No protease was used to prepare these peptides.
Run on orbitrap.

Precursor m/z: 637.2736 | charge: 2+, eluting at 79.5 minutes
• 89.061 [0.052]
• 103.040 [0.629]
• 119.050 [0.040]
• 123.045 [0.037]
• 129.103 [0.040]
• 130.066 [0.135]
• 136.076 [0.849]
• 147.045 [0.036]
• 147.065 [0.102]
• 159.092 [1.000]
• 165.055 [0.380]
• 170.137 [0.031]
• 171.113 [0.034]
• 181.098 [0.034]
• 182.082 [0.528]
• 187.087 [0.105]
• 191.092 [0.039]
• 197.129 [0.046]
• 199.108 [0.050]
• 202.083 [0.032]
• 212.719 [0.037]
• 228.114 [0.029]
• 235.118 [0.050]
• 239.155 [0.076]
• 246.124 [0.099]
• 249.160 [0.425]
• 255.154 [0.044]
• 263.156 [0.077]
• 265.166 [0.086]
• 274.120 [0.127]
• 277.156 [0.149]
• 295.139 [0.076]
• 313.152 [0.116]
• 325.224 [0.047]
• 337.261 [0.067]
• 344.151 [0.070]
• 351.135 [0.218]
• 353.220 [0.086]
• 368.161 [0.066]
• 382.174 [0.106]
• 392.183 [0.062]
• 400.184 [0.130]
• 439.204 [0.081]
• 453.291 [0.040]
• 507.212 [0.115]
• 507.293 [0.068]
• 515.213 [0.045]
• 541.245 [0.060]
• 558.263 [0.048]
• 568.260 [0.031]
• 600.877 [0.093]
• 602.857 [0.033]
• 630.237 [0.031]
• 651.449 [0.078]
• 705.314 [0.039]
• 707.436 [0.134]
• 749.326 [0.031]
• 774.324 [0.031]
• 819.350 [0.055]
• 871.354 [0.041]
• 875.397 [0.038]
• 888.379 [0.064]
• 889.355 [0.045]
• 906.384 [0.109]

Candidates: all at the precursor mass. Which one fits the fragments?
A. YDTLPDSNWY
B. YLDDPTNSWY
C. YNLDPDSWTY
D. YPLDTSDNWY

Candidate B: YLDDPTNSWY. Matching b and y ions: 4 for A, 8 for B, 1 for C and 3 for D.

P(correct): 0.99
Explained peaks: 159.092 = W immonium; 136.076 = Y immonium; 182.082 = y1; 249.160 = a2; 277.156 = b2; 400.184 = int. PTNS; 274.120 = int. SW; 313.152 = int. PTN; 507.212 = b4; 906.384 = b8; 246.124 = int. SW-CO; 295.139 = int. PTN-H2O; 368.161 = y2; 888.379 = b8-H2O; 392.183 = b3; 819.350 = b7; 199.108 = int. PT; 889.355 = b8-NH3; 705.314 = b6; 171.113 = int. PT-CO; 181.098 = int. PT-H2O; 202.083 = int. NS; 749.326 = y6-H2O